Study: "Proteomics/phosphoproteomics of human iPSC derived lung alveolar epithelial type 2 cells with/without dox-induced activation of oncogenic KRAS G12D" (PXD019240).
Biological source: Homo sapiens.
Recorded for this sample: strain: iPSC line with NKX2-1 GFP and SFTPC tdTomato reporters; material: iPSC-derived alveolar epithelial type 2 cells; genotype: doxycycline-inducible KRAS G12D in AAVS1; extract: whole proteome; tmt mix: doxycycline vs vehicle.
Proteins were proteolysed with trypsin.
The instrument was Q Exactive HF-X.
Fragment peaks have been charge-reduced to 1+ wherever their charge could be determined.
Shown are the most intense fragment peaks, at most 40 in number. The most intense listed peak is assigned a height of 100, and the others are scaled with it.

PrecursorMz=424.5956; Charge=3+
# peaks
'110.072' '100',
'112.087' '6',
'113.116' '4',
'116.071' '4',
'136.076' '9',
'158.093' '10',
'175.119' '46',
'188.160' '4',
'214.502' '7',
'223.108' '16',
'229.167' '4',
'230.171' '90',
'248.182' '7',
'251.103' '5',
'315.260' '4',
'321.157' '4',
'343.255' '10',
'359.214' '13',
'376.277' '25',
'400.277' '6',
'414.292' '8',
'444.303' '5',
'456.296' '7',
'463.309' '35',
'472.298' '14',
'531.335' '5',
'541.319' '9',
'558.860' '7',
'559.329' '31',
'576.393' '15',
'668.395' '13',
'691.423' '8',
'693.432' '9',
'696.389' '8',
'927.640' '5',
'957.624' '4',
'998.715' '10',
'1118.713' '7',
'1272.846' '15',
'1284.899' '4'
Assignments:
y1: 376.277
y2: 463.309
y3: 576.393
b1: 359.214
b2: 472.298
b3: 559.329
b4: 696.389
b3-H2O: 541.319
a2: 444.303
a3: 531.335
a4: 668.395
immonium H: 110.072
cleaved tag: 230.171
Suggested sequence: [TMT6plex]-ELSHLSK[TMT6plex] (prob. 99%)
Mods: a TMT 6/10/11-plex tag on the N-terminus and a TMT 6/10/11-plex tag on K7
Chemical formula: C51[13C]8H100N12[15N]2O16
Error: -0.1 ppm
Share of listed intensity explained: 61%
Species: Homo sapiens